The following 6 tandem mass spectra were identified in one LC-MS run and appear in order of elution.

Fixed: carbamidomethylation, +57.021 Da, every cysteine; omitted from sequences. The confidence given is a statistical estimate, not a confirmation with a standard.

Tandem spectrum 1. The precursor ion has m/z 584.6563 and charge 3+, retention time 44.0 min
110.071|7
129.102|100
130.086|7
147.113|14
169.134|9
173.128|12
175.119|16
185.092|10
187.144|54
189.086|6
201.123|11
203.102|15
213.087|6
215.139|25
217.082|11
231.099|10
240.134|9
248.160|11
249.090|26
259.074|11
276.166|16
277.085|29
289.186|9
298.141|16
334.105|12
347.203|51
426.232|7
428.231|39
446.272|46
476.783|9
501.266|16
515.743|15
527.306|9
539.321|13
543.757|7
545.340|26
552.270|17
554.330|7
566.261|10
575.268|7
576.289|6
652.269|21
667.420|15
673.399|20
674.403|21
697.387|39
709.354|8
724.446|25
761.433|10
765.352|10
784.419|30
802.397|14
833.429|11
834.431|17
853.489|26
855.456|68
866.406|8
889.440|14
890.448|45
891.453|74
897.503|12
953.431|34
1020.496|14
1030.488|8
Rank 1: TEKPVTGALPEKPDAAK, high
Residues the ladder does not order: T1-E2, P4-A8, P10-K12, P13-D14
Ions assigned: 147.11 y1, 289.19 y3, 501.27 y5, 855.46 y8, 428.23 y8(2+), 697.39 y14(2+), 761.43 y15(2+), 231.10 b2, 784.42 b8, 897.50 b9, 129.10 y1-H2O, 130.09 y1-NH3, 201.12 y2-NH3, 213.09 b2-H2O, 203.10 a2, 426.23 internal PVTGA, 539.32 internal PVTGAL
Apparently also in the isolation window: M[+15.9949]EGCQVVATR [z=2] - 175.12 y1, 276.17 y2, 277.09 b2, 334.11 b3, 347.20 y3, 446.27 y4, 545.34 y5, 673.40 y6, 833.43 y7, 890.45 y8

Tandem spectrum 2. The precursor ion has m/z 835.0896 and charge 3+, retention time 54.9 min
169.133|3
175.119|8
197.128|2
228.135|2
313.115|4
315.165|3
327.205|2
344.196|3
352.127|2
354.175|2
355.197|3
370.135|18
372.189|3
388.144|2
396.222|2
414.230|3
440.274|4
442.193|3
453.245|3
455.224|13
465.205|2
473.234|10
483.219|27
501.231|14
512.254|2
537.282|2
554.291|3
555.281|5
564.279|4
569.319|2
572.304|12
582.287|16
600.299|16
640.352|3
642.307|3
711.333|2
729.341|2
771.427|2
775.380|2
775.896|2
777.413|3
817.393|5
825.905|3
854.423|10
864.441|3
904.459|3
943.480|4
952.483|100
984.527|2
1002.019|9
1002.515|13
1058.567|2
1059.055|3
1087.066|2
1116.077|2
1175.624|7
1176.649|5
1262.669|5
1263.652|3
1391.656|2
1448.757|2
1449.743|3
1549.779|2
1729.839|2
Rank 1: EGSGGLVPVGTTGESPTLSHAEHKR, very high
Residues the ladder does not order: E1-G4, P8-V9, T12-E14, P16-L18, H23-K24
Ions assigned: 175.12 y1, 440.27 y3, 569.32 y4, 640.35 y5, 777.41 y6, 864.44 y7, 1175.62 y10, 1262.67 y11, 1549.78 y14, 775.38 y14(2+), 825.91 y15(2+), 854.42 y16(2+), 952.48 y18(2+), 1002.02 y19(2+), 1058.57 y20(2+), 1087.07 y21(2+), 388.14 b5, 501.23 b6, 600.30 b7, 817.39 y15-NH3(2+), 943.48 y18-H2O(2+), 313.12 b4-H2O, 370.14 b5-H2O, 483.22 b6-H2O, 582.29 b7-H2O, 473.23 a6, 572.30 a7, 169.13 internal VP-CO, 197.13 internal VP, 228.14 internal GGL, 315.17 internal SGGL, 327.21 internal GGLV, 355.20 internal PVGT, 1002.52 y19(2+)+i

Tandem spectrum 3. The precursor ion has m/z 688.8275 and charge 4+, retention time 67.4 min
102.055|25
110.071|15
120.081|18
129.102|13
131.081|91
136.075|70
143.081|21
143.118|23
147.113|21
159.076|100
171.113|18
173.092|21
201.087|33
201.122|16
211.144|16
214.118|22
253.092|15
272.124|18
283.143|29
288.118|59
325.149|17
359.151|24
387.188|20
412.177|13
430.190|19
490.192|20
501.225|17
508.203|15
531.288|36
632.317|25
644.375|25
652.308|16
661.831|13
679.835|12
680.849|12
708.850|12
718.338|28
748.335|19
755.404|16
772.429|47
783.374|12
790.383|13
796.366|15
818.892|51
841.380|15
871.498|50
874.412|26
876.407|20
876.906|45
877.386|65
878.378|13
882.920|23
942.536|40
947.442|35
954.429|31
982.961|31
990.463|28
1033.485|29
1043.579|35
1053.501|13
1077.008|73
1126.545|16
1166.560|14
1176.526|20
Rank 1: SAEAAAVSTAEQGYLHCGPHGAGHFVK, very high
Residues the ladder does not order: S1-A2, C17-V26
Ions assigned: 147.11 y1, 1166.56 y11, 652.31 y12(2+), 708.85 y13(2+), 790.38 y14(2+), 818.89 y15(2+), 882.92 y16(2+), 947.44 y17(2+), 982.96 y18(2+), 1033.49 y19(2+), 1077.01 y20(2+), 718.34 y20(3+), 1126.55 y21(2+), 159.08 b2, 288.12 b3, 359.15 b4, 430.19 b5, 501.23 b6, 129.10 y1-H2O, 874.41 y16-NH3(2+), 412.18 b5-H2O, 131.08 a2, 143.08 internal AA, 143.12 internal AV-CO, 171.11 internal AV, 173.09 internal TA, 201.09 internal AE, 214.12 internal AAA, 272.12 internal AEA, 102.06 imm(E), 110.07 imm(H), 120.08 imm(F), 136.08 imm(Y)

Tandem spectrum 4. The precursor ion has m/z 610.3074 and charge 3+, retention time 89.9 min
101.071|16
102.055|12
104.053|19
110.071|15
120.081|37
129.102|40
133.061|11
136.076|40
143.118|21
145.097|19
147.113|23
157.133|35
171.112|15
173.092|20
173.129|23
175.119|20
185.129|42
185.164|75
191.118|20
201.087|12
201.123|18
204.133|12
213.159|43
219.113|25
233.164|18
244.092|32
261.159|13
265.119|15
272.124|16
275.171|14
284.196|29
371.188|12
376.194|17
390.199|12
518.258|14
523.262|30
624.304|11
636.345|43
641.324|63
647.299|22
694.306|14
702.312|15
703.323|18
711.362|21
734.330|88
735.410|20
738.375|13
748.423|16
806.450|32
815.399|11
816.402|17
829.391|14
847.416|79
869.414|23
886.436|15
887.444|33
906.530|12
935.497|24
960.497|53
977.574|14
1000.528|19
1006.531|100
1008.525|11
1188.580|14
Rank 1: LAVAGDNPMLLSEQDAGK, very high
Residues the ladder does not order: L1-A2, A4-N7
Ions assigned: 147.11 y1, 204.13 y2, 275.17 y3, 390.20 y4, 518.26 y5, 647.30 y6, 734.33 y7, 847.42 y8, 960.50 y9, 1188.58 y11, 185.13 b2, 284.20 b3, 641.32 b7, 738.38 b8, 869.41 b9, 129.10 y1-H2O, 624.30 b7-NH3, 157.13 a2, 244.09 internal AGD, 101.07 imm(Q), 102.06 imm(E), 104.05 imm(M)

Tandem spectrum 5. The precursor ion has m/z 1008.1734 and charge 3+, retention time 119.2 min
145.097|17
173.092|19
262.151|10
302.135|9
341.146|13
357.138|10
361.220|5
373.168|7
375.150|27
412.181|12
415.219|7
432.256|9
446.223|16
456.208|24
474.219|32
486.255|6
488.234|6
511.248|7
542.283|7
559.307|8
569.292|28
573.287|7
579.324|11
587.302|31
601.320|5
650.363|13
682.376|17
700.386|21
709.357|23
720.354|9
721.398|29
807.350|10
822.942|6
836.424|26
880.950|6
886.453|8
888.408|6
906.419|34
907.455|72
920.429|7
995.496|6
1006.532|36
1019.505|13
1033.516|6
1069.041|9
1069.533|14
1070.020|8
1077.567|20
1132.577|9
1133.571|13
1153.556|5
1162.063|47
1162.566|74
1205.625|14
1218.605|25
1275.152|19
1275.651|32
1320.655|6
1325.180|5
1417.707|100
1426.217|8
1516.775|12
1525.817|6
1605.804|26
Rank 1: TASDVLLGEFTEDKVPDQAVADAAFAVSR, very high
Source protein: Parvulin-like PPIase (ppiD, Q1MGE3)
Organism: Rhizobium johnstonii
Residues the ladder does not order: T1-A2, S3-D4, G8-E9, T11-D13, S28-R29
Ions assigned: 262.15 y2, 361.22 y3, 432.26 y4, 579.32 y5, 650.36 y6, 721.40 y7, 836.42 y8, 907.46 y9, 1006.53 y10, 1077.57 y11, 1205.63 y12, 1320.66 y13, 1417.71 y14, 709.36 y14(2+), 1516.78 y15, 822.94 y16(2+), 995.50 y19(2+), 1162.06 y22(2+), 1218.61 y23(2+), 1275.15 y24(2+), 173.09 b2, 375.15 b4, 474.22 b5, 587.30 b6, 700.39 b7, 886.45 b9, 1033.52 b10, 1605.80 b15, 1153.56 y22-NH3(2+), 357.14 b4-H2O, 456.21 b5-H2O, 569.29 b6-H2O, 682.38 b7-H2O, 145.10 a2, 446.22 a5, 559.31 a6, 302.14 internal SDV, 341.15 internal PDQ, 412.18 internal PDQA, 415.22 internal SDVL, 511.25 internal PDQAV, 1162.57 y22(2+)+i, 1275.65 y24(2+)+i

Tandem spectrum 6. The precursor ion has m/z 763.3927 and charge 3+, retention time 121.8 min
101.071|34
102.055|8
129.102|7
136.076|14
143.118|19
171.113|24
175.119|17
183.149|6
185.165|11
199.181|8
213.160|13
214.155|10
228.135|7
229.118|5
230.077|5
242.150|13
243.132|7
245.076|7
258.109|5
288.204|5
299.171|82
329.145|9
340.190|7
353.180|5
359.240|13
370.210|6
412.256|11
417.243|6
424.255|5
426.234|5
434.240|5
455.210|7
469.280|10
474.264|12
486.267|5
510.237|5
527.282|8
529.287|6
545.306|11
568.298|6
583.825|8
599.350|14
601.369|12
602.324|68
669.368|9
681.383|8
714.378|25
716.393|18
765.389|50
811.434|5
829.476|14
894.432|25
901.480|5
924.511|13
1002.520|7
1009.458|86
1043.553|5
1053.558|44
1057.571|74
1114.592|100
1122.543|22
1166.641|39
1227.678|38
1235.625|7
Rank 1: SKGNVIDPLELIDEYGADALR, very high
Residues the ladder does not order: S1-V5
Ions assigned: 175.12 y1, 288.20 y2, 359.24 y3, 474.26 y4, 545.31 y5, 602.32 y6, 765.39 y7, 894.43 y8, 1009.46 y9, 1122.54 y10, 1235.63 y11, 486.27 b5, 599.35 b6, 714.38 b7, 811.43 b8, 924.51 b9, 1053.56 b10, 527.28 b10(2+), 1166.64 b11, 583.83 b11(2+), 185.17 internal VI-CO, 213.16 internal VI, 229.12 internal ID, 243.13 internal LE, 245.08 internal DE, 258.11 internal ADA, 681.38 internal PLELID, 102.06 imm(E), 136.08 imm(Y)
Apparently also in the isolation window: AVQLGPMLDAILER [z=2] - 171.11 b2, 299.17 b3, 412.26 b4, 417.24 y3, 469.28 b5, 601.37 y5, 716.39 y6, 829.48 y7, 1057.57 y9, 1114.59 y10, 1227.68 y11

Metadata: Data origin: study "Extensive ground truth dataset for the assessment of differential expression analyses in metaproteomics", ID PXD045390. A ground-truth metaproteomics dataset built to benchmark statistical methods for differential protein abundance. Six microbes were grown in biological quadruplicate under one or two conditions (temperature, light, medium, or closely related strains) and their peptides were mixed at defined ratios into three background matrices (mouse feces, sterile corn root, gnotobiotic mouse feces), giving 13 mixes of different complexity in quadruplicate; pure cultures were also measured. Digestion was done with trypsin. Run on Orbitrap Exploris 480, fragmented with HCD.